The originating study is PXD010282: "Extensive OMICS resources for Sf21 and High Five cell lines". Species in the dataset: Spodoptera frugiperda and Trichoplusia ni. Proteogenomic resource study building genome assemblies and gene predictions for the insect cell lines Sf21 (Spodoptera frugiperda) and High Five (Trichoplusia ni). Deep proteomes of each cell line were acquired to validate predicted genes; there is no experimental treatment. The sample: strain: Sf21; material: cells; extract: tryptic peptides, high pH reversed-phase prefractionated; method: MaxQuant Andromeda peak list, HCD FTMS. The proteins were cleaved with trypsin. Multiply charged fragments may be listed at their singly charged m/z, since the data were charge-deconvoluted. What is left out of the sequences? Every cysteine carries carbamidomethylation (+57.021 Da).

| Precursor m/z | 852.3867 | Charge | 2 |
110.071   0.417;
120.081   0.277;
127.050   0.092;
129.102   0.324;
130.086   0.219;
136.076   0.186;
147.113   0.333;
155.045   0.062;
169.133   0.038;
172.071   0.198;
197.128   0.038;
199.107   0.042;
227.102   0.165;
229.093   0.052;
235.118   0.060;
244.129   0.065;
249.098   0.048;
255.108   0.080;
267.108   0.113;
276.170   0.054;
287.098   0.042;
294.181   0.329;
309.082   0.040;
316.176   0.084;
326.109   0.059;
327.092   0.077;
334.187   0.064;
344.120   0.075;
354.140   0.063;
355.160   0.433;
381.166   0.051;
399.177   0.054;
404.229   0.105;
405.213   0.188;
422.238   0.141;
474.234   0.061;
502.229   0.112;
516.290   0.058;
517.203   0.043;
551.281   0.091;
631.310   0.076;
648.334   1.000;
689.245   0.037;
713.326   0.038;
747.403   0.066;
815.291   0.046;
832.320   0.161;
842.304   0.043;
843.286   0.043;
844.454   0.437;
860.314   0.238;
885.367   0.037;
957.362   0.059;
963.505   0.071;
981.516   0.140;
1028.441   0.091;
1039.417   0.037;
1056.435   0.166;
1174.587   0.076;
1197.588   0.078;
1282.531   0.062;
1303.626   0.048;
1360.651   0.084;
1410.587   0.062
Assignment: GNGDYSEHPVPEQFK
ID confidence: 99%
Close rivals: nothing close
Modified residues: none; Chemical formula: C75H106N20O26; Mass error: +0.1 ppm; Matched intensity: 89%; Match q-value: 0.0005; Neutral mass: 1702.759 Da; Order not fixed by the main ion series: G1-N2, S6-E7
Peak identities:
147.11 y1
294.18 y2
422.24 y3
551.28 y4
648.33 y5
747.40 y6
844.45 y7
981.52 y8
1197.59 y10
1360.65 y11
172.07 b2
229.09 b3
344.12 b4
860.31 b8
957.36 b9
1056.44 b10
1282.53 b12
1410.59 b13
129.10 y1-18
130.09 y1-17
276.17 y2-18
404.23 y3-18
405.21 y3-17
631.31 y5-17
963.51 y8-18
155.05 b2-17
326.11 b4-18
327.09 b4-17
842.30 b8-18
843.29 b8-17
1039.42 b10-17
832.32 a8
1028.44 a10
169.13 int(PV-28)
197.13 int(PV)
199.11 int(PE-28)
227.10 int(PE)
235.12 int(HP)
249.10 int(EH-18)
267.11 int(EH)
287.10 int(NGD)
334.19 int(HPV)
354.14 int(SEH)
355.16 int(PEQ)
502.23 int(PEQF)
517.20 int(YSEH)
110.07 imm H
120.08 imm F
136.08 imm Y